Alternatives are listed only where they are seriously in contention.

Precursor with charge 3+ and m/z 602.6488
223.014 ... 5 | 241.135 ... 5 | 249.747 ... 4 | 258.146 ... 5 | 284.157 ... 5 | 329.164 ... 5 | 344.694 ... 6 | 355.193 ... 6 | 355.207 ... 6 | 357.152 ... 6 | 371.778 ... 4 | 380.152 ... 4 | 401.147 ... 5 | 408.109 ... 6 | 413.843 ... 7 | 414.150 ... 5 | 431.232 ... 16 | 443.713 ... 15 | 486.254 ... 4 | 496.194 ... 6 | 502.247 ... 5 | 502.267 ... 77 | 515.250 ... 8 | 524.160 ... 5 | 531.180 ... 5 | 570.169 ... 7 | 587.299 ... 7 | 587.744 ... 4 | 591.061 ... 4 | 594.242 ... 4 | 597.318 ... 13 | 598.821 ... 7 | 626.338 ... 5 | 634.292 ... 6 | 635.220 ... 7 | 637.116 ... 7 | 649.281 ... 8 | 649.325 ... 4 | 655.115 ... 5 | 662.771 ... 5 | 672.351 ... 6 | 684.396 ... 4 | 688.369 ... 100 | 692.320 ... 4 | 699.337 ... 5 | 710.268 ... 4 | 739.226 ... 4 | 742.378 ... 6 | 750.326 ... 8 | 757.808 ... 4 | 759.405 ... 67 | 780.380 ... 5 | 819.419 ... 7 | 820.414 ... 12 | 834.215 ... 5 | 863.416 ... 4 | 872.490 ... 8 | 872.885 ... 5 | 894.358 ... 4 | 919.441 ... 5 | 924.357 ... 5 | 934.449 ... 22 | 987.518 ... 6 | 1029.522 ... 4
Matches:
* LATSLEGFDIASVAQQR (0.90)
Mods: none
Calculated monoisotopic mass: 1804.9319 Da
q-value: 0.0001
Precursor neutral mass: 1804.925 Da
Matched peaks: 431.232 = y3, 502.267 = y4, 688.369 = y6, 759.405 = y7, 872.490 = y8, 987.518 = y9, 672.351 = b7, 819.419 = b8, 934.449 = b9, 742.378 = y7-NH3, 587.299 = y11-H2O^2, 355.193 = b4-H2O, 597.318 = b6-H2O, 1029.522 = b10-H2O, 258.146 = internal-ASV

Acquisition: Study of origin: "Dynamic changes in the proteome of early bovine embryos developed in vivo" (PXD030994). Organism of origin: Bos taurus. Sample details: strain: Holstein (donor dams); material: pooled embryos; setting: developed in vivo; time: blastocyst. For digestion, trypsin was used. Measured on timsTOF Pro.